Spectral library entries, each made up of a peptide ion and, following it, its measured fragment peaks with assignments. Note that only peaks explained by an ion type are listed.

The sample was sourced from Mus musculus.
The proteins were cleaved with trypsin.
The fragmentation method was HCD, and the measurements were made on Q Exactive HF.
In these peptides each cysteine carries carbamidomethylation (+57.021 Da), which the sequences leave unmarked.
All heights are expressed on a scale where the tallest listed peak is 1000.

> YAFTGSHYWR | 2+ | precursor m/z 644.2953
(175.119, 197) [y1+]
(191.118, 121) [AF-CO internal]
(207.113, 859) [a2+]
(219.113, 77) [AF internal]
(221.129, 140) [FT-CO internal]
(235.108, 688) [b2+]
(249.124, 115) [FT internal]
(301.130, 59) [HY internal]
(361.199, 148) [y2+]
(374.680, 55) [y5++]
(382.176, 73) [b3+]
(403.190, 121) [y6++]
(444.708, 77) [y7-H2O++]
(445.198, 41) [y7-NH3++]
(453.715, 346) [y7++]
(518.243, 117) [y8-H2O++]
(524.262, 222) [y3+]
(527.249, 315) [y8++]
(553.763, 68) [y9-H2O++]
(562.768, 153) [y9++]
(635.291, 40) [precursor-H2O++]
(661.321, 212) [y4+]
(748.353, 180) [y5+]
(788.351, 48) [y6-NH3+]
(805.375, 884) [y6+]
(888.417, 68) [y7-H2O+]
(889.399, 69) [y7-NH3+]
(906.423, 1000) [y7+]
(1035.486, 70) [y8-H2O+]
(1036.472, 67) [y8-NH3+]
(1053.492, 835) [y8+]
(1124.528, 268) [y9+]
Estimated confidence: 90%